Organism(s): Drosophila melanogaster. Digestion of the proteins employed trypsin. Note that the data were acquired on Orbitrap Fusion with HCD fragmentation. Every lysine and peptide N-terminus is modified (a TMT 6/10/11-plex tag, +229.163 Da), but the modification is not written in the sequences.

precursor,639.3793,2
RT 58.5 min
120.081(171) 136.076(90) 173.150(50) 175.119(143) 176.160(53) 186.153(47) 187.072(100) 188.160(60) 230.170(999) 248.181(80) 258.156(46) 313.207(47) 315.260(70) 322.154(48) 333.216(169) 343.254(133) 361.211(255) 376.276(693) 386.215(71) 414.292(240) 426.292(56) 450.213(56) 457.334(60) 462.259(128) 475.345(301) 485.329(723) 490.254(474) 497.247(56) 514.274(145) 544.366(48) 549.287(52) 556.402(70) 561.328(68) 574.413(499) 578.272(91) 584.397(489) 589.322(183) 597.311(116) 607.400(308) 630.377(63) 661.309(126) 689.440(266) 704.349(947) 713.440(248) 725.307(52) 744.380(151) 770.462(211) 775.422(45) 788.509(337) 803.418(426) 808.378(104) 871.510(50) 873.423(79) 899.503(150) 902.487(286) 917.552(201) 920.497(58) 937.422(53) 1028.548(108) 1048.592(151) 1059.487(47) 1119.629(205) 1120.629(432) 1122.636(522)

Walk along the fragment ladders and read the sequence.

Precursor (2+) at m/z 639.3793: neutral mass 1276.744 Da.

y ladder, read from the C-terminal end, beginning with water plus a proton (19.018):
y1 376.276: +357.258 = K(+229.16)
y2 475.345: +99.069 = V
y3 574.413: +99.068 = V
y4 689.440: +115.027 = D
y5 788.509: +99.069 = V
y6 917.552: +129.043 = E
Remainder from the last y ion to MH+: 360.20 = M with the terminal +229.16

From a start of one proton (1.007), the b ions read from the N-terminal end:
b1 361.211: +360.204 = M with the terminal +229.16
b2 490.254: +129.043 = E
b3 589.322: +99.068 = V
b4 704.349: +115.027 = D
b5 803.418: +99.069 = V
b6 902.487: +99.069 = V
How far from the last b ion to MH+ minus water? 357.25 = K(+229.16)

Match = MEVDVVK, mass (calc.) = 1276.747 Da.

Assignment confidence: 99%
Peak labels: 376.276 is y1; 475.345 is y2; 574.413 is y3; 689.440 is y4; 788.509 is y5; 917.552 is y6; 361.211 is b1; 490.254 is b2; 589.322 is b3; 704.349 is b4; 803.418 is b5; 902.487 is b6; 457.334 is y2-H2O; 556.402 is y3-H2O; 333.216 is a1; 462.259 is a2; 561.328 is a3; 775.422 is a5; 630.377 is parent-H2O²⁺; 230.170 is cleaved tag